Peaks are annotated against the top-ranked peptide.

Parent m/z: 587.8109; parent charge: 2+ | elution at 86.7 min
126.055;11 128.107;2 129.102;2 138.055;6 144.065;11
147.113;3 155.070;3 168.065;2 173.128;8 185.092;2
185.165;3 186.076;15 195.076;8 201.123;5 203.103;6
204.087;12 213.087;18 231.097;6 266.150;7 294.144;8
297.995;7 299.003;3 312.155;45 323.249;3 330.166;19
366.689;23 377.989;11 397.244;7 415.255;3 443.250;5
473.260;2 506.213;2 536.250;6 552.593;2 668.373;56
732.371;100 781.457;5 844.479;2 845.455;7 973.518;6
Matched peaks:
536.250	y4
732.371	y6 +PV
366.689	y6^2
845.455	y7 +I
231.097	b2 +ET
330.166	b3 +V
443.250	b4 +I
668.373	y6-CH4SO
781.457	y7-CH4SO
213.087	b2-H2O
312.155	b3-H2O
203.103	a2
415.255	a4
173.128	internal TV-CO
201.123	internal TV
Sequences that fit:
1) ETVIPVDVM(ox)R - likely

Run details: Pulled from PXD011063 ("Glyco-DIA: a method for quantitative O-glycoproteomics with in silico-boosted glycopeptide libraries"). Species: Homo sapiens. Experimental condition: material: serum; depletion: top 12 abundant proteins depleted; extract: Jacalin lectin enrichment (T/Tn glycopeptides), high-pH fractionated. The sample was digested using trypsin. How were the spectra acquired? On Orbitrap Fusion, using HCD.